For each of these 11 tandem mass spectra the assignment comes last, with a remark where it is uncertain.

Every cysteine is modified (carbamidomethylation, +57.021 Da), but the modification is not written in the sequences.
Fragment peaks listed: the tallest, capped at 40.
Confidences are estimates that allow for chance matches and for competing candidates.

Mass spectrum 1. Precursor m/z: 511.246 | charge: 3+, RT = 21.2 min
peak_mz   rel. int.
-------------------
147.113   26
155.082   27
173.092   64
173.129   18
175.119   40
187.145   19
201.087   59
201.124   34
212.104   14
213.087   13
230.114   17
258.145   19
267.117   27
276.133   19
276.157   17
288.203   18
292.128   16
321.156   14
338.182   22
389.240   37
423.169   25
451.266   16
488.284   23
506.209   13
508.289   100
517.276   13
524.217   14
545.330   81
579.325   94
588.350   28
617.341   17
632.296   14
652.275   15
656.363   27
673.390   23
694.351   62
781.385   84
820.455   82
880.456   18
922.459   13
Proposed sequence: MYQTQVSDAGLYR
Confidence in the match: high, 99%
Bond coverage: 10 of 12
Taxon: Homo sapiens
Order not fixed by the main ion series: M1-Q3
Fragment matches: [(175.119, "y_1"), (212.104, "internal QT-H2O"), (230.114, "internal QT"), (267.117, "a_2"), (292.128, "internal YQ"), (321.156, "y_2-NH3"), (338.182, "y_2"), (423.169, "b_3"), (451.266, "y_3"), (506.209, "b_4-H2O"), (508.289, "y_4"), (524.217, "b_4"), (579.325, "y_5"), (652.275, "b_5"), (694.351, "y_6"), (781.385, "y_7"), (880.456, "y_8")]

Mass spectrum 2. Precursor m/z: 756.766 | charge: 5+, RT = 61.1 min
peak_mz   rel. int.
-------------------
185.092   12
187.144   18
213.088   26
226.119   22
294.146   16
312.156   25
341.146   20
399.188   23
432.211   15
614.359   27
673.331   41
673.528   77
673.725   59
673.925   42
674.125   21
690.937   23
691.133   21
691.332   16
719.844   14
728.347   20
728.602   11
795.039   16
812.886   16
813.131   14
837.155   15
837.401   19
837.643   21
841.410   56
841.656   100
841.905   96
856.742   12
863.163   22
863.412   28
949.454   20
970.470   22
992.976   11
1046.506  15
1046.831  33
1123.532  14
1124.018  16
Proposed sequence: ETVSPQDIVQDAIHNFSPAYQHYTQQATHEAPR picked at isotope +1
Confidence in the match: low, 60%
Fragment matches: [(213.088, "b_2-H2O"), (312.156, "b_3-H2O"), (399.188, "b_4-H2O"), (719.844, "y_12(2+)"), (795.039, "y_20(3+)"), (949.454, "y_16(2+)"), (970.470, "y_25(3+)"), (992.976, "y_17(2+)"), (1046.506, "y_27(3+)"), (1123.532, "y_19(2+)")]

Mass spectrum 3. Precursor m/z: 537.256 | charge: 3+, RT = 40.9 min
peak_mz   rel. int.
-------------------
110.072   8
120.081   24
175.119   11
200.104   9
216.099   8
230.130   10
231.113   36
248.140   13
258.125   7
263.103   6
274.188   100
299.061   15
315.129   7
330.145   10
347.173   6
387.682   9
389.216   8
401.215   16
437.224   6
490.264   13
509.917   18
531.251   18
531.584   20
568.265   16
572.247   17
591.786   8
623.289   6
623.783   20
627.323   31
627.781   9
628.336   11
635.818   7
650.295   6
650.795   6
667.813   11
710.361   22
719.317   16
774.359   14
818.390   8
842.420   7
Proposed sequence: QFAQDFVM(+15.99)HTDVR
Confidence in the match: high, 99%
Bond coverage: 9 of 12
Taxon: Homo sapiens
Order not fixed by the main ion series: Q1-F2, D5-V7
Fragment matches: [(110.072, "imm. H"), (120.081, "imm. F"), (175.119, "y_1"), (200.104, "internal AQ"), (248.140, "a_2"), (258.125, "b_2-H2O"), (263.103, "internal DF"), (274.188, "y_2"), (315.129, "internal AQD"), (330.145, "b_3-NH3"), (347.173, "b_3"), (387.682, "y_6(2+)"), (389.216, "y_3"), (490.264, "y_4"), (531.251, "p-H2O(3+)"), (531.584, "p-NH3(3+)"), (568.265, "y_9(2+)"), (572.247, "b_5-H2O"), (623.289, "y_10-H2O(2+)"), (623.783, "y_10-NH3(2+)"), (627.323, "y_5"), (635.818, "y_11-CH4SO(2+)"), (667.813, "y_11(2+)"), (710.361, "y_6-CH4SO"), (719.317, "b_6-H2O"), (774.359, "y_6"), (818.390, "b_7-H2O")]

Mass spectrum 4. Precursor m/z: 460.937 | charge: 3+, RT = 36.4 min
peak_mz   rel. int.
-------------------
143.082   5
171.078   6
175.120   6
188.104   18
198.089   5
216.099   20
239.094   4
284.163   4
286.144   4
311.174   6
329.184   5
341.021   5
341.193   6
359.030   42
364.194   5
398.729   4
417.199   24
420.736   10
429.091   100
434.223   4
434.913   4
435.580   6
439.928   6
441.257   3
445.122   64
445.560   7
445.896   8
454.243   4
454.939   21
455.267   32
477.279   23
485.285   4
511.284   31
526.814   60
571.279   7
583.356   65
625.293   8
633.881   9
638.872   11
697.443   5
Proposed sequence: NTLVLLHQMRR
Confidence in the match: high, 99%
Bond coverage: 7 of 10
Taxon: Homo sapiens
Order not fixed by the main ion series: H7-R10
Fragment matches: [(175.120, "y_1"), (188.104, "a_2"), (198.089, "b_2-H2O"), (216.099, "b_2"), (311.174, "b_3-H2O"), (329.184, "b_3"), (364.194, "y_5(2+)"), (420.736, "y_6(2+)"), (477.279, "y_7(2+)"), (526.814, "y_8(2+)"), (583.356, "y_9(2+)"), (633.881, "y_10(2+)")]

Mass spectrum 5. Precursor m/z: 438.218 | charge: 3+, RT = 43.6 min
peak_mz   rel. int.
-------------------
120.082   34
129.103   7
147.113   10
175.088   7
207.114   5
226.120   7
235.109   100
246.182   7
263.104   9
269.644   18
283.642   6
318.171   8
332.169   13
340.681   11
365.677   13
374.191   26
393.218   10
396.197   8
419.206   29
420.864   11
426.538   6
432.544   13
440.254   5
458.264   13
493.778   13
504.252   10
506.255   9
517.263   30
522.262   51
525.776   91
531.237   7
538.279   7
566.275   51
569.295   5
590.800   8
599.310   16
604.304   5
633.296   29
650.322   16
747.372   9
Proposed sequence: DFRFPQEM(+15.99)VK
Confidence in the match: high, 99%
Bond coverage: 9 of 9
Taxon: Homo sapiens
Order not fixed by the main ion series: none
Fragment matches: [(120.082, "imm. F"), (129.103, "y_1-H2O"), (147.113, "y_1"), (226.120, "internal PQ"), (235.109, "a_2"), (246.182, "y_2"), (263.104, "b_2"), (283.642, "b_4(2+)"), (332.169, "b_5(2+)"), (365.677, "y_6-NH3(2+)"), (374.191, "y_6(2+)"), (393.218, "y_3"), (396.197, "b_6(2+)"), (419.206, "b_3"), (432.544, "p-NH3(3+)"), (458.264, "y_4-CH4SO"), (493.778, "y_8-CH4SO(2+)"), (504.252, "y_4-H2O"), (517.263, "y_8-NH3(2+)"), (522.262, "y_4"), (525.776, "y_8(2+)"), (538.279, "a_4"), (566.275, "b_4"), (590.800, "y_9-NH3(2+)"), (599.310, "y_9(2+)"), (633.296, "y_5-NH3"), (650.322, "y_5"), (747.372, "y_6")]

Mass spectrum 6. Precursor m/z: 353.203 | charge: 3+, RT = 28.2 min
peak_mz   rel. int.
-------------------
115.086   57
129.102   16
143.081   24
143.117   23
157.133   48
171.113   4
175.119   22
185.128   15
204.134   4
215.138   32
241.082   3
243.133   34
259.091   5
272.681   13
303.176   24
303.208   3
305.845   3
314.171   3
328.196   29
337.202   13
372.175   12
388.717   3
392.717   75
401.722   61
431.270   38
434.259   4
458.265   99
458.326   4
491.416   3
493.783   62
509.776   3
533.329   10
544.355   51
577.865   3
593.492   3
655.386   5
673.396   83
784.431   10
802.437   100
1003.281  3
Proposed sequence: AAIEEIKQR
Confidence in the match: high, 99%
Bond coverage: 8 of 8
Taxon: Homo sapiens
Order not fixed by the main ion series: none
Fragment matches: [(115.086, "a_2"), (143.081, "b_2"), (157.133, "internal AI-CO"), (175.119, "y_1"), (185.128, "internal AI"), (215.138, "internal IE-CO"), (241.082, "internal EE-H2O"), (243.133, "internal IE"), (259.091, "internal EE"), (272.681, "y_4(2+)"), (303.176, "y_2"), (305.845, "y_7(3+)"), (314.171, "internal AIE"), (328.196, "y_5-H2O(2+)"), (337.202, "y_5(2+)"), (372.175, "internal IEE"), (392.717, "y_6-H2O(2+)"), (401.722, "y_6(2+)"), (431.270, "y_3"), (458.265, "y_7(2+)"), (493.783, "y_8(2+)"), (544.355, "y_4"), (655.386, "y_5-H2O"), (673.396, "y_5"), (784.431, "y_6-H2O"), (802.437, "y_6")]

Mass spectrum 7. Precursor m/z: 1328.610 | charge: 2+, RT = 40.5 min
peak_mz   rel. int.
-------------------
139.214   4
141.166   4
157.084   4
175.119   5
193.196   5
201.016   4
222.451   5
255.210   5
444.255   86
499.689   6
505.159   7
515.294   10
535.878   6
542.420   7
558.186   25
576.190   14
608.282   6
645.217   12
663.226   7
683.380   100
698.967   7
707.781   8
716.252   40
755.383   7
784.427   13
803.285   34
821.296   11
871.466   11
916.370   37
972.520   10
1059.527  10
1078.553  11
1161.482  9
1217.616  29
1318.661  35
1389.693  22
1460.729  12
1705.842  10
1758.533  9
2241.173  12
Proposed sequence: (+43.01)-M(+15.99)EDSASASLSSAAATGTSTSTPAAPTAR
Confidence in the match: fairly high, 90%
Bond coverage: 13 of 27
Taxon: Homo sapiens
Order not fixed by the main ion series: M1-L9, S10-A12, G16-T17, P22-A23, P25-A27
Fragment matches: [(175.119, "y_1"), (444.255, "y_4"), (515.294, "y_5"), (683.380, "y_7"), (784.427, "y_8"), (871.466, "y_9"), (972.520, "y_10"), (1059.527, "y_11"), (1217.616, "y_13"), (1318.661, "y_14"), (1389.693, "y_15"), (1460.729, "y_16"), (1705.842, "y_19")]

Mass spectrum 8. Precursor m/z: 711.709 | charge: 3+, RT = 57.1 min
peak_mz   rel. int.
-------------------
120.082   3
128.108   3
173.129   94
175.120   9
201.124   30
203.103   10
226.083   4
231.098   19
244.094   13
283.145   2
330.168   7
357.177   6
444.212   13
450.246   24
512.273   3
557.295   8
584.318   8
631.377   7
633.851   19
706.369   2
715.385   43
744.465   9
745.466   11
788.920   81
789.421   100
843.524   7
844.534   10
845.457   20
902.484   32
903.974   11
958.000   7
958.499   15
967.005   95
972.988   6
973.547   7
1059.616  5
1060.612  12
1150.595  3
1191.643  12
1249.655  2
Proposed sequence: TVENIFYVSFIVRDGFAR
Confidence in the match: high, 99%
Bond coverage: 10 of 17
Taxon: Homo sapiens
Order not fixed by the main ion series: T1-V2, S9-R13, G15-A17
Fragment matches: [(120.082, "imm. F"), (173.129, "a_2"), (175.120, "y_1"), (201.124, "b_2"), (226.083, "internal EN-H2O"), (244.094, "internal EN"), (283.145, "y_5(2+)"), (330.168, "b_3"), (357.177, "internal ENI"), (444.212, "b_4"), (450.246, "y_4"), (557.295, "b_5"), (584.318, "y_10(2+)"), (633.851, "y_11(2+)"), (715.385, "y_12(2+)"), (788.920, "y_13(2+)"), (789.421, "y_13(2+) isotope"), (845.457, "y_14(2+)"), (902.484, "y_15(2+)"), (958.000, "y_16-H2O(2+)"), (958.499, "y_16-NH3(2+)"), (967.005, "y_16(2+)"), (1150.595, "y_10-NH3")]

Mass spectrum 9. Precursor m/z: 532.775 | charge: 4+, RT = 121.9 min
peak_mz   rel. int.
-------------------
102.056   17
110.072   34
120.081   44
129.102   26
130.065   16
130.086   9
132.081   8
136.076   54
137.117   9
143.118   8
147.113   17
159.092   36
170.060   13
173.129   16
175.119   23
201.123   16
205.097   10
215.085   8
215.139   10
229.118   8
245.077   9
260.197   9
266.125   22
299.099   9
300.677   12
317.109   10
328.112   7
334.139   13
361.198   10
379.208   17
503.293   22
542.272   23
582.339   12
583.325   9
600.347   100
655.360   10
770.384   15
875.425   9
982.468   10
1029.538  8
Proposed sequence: HQLYIDETVN(+0.98)SNIPTNLR
Confidence in the match: low, 60%
Lower-ranked matches: HQLYIDETVNSN(+0.98)IPTNLR - very low, 35%
Taxon: Homo sapiens
Fragment matches (top candidate): [(102.056, "imm. E"), (110.072, "imm. H"), (136.076, "imm. Y"), (173.129, "internal TV-CO"), (175.119, "y_1"), (201.123, "internal TV"), (229.118, "internal ID"), (245.077, "internal DE"), (266.125, "b_2"), (299.099, "internal N(+0.98)SN-H2O"), (300.677, "y_5(2+)"), (317.109, "internal N(+0.98)SN"), (361.198, "b_3-H2O"), (379.208, "b_3"), (503.293, "y_4"), (542.272, "b_4"), (582.339, "y_5-H2O"), (583.325, "y_5-NH3"), (600.347, "y_5"), (655.360, "b_5"), (770.384, "b_6"), (982.468, "b_8-H2O"), (1029.538, "y_9")]

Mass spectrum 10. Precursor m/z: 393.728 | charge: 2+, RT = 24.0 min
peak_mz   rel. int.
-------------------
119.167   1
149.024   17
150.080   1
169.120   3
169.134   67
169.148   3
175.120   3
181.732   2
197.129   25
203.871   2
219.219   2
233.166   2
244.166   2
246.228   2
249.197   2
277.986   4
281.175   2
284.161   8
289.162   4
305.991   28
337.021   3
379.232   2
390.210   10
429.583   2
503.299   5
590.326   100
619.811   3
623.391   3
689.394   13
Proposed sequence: PVSLTGGR
Confidence in the match: high, 99%
Bond coverage: 6 of 7
Taxon: Homo sapiens
Order not fixed by the main ion series: none
Fragment matches: [(169.134, "a_2"), (175.120, "y_1"), (197.129, "b_2"), (284.161, "b_3"), (289.162, "y_3"), (379.232, "b_4-H2O"), (390.210, "y_4"), (503.299, "y_5"), (590.326, "y_6"), (689.394, "y_7")]

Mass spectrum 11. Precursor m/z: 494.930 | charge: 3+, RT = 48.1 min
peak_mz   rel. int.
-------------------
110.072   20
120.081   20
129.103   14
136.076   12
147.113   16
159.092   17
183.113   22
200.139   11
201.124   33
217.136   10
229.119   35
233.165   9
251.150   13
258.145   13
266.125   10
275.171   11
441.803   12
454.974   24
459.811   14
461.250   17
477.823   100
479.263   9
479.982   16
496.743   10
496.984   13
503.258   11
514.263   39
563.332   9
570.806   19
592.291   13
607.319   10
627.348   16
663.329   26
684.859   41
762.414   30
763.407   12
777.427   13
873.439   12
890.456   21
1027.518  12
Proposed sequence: LDILHQVAMWQK picked at isotope +1
Confidence in the match: fairly high, 90%
Bond coverage: 10 of 11
Taxon: Homo sapiens
Order not fixed by the main ion series: Q6-V7
Fragment matches: [(110.072, "imm. H"), (129.103, "y_1-H2O"), (147.113, "y_1"), (159.092, "imm. W"), (201.124, "a_2"), (229.119, "b_2"), (251.150, "internal LH"), (258.145, "y_2-NH3"), (266.125, "internal HQ"), (275.171, "y_2"), (461.250, "y_3"), (479.263, "internal DILH"), (514.263, "y_8(2+)"), (570.806, "y_9(2+)"), (592.291, "y_4"), (627.348, "y_10(2+)"), (663.329, "y_5"), (684.859, "y_11(2+)"), (873.439, "y_7-NH3"), (890.456, "y_7"), (1027.518, "y_8")]

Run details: Organism(s): Homo sapiens. Digestion of the proteins employed trypsin. Fragmentation technique: HCD.